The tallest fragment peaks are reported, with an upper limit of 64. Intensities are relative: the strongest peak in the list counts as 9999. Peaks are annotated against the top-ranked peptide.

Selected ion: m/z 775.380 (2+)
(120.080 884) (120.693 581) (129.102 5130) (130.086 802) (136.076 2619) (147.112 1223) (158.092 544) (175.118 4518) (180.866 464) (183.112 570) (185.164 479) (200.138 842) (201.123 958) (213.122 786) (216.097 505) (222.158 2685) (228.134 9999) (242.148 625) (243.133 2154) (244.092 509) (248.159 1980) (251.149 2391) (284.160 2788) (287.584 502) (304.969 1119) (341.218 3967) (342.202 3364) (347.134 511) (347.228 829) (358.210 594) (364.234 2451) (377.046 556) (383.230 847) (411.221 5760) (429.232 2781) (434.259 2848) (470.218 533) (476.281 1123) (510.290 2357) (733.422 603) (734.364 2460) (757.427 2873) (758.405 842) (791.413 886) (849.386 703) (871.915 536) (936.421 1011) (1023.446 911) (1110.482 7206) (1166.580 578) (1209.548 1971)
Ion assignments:
| m/z | ion |
|---|---|
| 158.092 | y1-NH3 |
| 175.118 | y1 |
| 200.138 | a2 |
| 228.134 | b2 |
| 242.148 | int VAA |
| 341.218 | b3 |
| 510.290 | b5-NH3 |
| 734.364 | y7 |
| 849.386 | y8 |
| 936.421 | y9 |
| 1023.446 | y10 |
| 1110.482 | y11 |
| 1209.548 | y12 |
Candidate peptides:
1. LNLVSSSDGTC[Carbamidomethyl]VAAR	99%
Modifications: carbamidomethylation on C11; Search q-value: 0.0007; Protein's organism: Mus musculus; Precursor neutral mass: 1548.745 Da; Order taken from the database: L1-N2, G9-A14

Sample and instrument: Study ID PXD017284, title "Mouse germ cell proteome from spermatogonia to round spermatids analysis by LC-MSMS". In terms of species, the sample is from Mus musculus. The sample: material: male germ cells; fraction: fraction 3. The digesting enzyme was trypsin. The peptide ions were fragmented by HCD; the mass spectrometer was Q Exactive HF.